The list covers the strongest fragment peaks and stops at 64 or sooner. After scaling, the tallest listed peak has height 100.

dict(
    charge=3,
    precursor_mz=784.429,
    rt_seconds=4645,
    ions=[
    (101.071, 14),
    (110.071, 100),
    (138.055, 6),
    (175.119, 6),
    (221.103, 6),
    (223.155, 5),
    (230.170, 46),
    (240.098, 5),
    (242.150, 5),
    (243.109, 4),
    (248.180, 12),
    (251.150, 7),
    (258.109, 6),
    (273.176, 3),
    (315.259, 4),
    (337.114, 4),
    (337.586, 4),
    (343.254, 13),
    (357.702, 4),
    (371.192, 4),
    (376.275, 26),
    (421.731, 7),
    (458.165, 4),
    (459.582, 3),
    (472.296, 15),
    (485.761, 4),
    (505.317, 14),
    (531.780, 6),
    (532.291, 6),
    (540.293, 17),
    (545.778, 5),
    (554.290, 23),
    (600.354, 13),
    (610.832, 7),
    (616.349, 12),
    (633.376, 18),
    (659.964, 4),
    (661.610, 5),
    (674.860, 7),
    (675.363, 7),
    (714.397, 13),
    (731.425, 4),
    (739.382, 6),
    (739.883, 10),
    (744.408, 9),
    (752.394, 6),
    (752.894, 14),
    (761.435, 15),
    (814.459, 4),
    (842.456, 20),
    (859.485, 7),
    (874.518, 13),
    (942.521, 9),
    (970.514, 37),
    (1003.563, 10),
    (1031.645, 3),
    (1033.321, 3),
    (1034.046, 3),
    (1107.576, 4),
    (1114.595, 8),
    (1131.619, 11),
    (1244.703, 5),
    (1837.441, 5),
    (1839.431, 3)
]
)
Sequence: [TMT6plex]-LEQNQQHLQELQQEK[TMT6plex] (99%)
Molecular formula: C95[13C]8H169N27[15N]2O33
Cleavages seen: 14 of 14
Measured neutral mass: 2350.265 Da
Residues whose order the peaks leave open: none
Peak identities:
376.275 → y1 +K[TMT6plex]
505.317 → y2 +E
633.376 → y3 +Q
761.435 → y4 +Q
874.518 → y5 +L
1003.563 → y6 +E
1131.619 → y7 +Q
1244.703 → y8 +L
343.254 → b1 +[TMT6plex]-L
472.296 → b2 +E
600.354 → b3 +Q
714.397 → b4 +N
842.456 → b5 +Q
970.514 → b6 +Q
1107.576 → b7 +H
554.290 → b7++
610.832 → b8++ +L
674.860 → b9++ +Q
739.382 → b10++ +E
616.349 → y3-NH3
744.408 → y4-NH3
1114.595 → y7-NH3
545.778 → b7-NH3++
315.259 → a1
814.459 → a5
942.521 → a6
223.155 → int. HL-CO
240.098 → int. EQ-H2O
242.150 → int. LQ
243.109 → int. QN
251.150 → int. HL
258.109 → int. EQ
371.192 → int. LQE
101.071 → Imm-Q
110.071 → Imm-H
230.170 → cleaved tag
675.363 → b9++ iso1
739.883 → b10++ iso1

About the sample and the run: Taxonomy: Mus musculus. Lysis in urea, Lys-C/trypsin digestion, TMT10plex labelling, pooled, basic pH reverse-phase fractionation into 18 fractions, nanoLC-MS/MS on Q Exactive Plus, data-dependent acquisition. Sample conditions: material: primary lung fibroblasts; tmt channels: control, hypoosmotic, hyperosmotic, low temperature, high temperature (duplicates) mixed in one run. Digestion protease: trypsin. The fragmentation method was HCD.